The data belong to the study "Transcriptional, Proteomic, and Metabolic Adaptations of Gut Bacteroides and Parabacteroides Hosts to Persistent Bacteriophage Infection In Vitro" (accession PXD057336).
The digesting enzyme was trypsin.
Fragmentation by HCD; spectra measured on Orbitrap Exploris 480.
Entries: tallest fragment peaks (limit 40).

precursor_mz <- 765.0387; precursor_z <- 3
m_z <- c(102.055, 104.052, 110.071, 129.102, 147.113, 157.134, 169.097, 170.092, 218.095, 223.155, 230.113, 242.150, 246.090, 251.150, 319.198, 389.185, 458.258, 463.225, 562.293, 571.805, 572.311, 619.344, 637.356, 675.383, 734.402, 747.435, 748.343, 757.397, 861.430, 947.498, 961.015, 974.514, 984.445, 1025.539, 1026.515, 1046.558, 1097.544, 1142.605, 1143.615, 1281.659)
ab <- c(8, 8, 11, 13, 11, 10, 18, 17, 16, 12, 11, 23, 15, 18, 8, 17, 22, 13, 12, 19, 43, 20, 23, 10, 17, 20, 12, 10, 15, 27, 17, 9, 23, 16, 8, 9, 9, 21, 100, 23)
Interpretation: MDFDKMNGLVPAIIQDADTAK, probability 0.90
PTMs: none | Calculated mass: 2292.1130 Da | Stretches of unproven order: M1-V10, P11-A12, Q15-D18, T19-A20
Ion assignments: Imm-M = 104.05, y1-H2O = 129.10, y1 = 147.11, y3 = 319.20, y11++ = 571.81, y7 = 748.34, y8 = 861.43, y9 = 974.51, y11 = 1142.61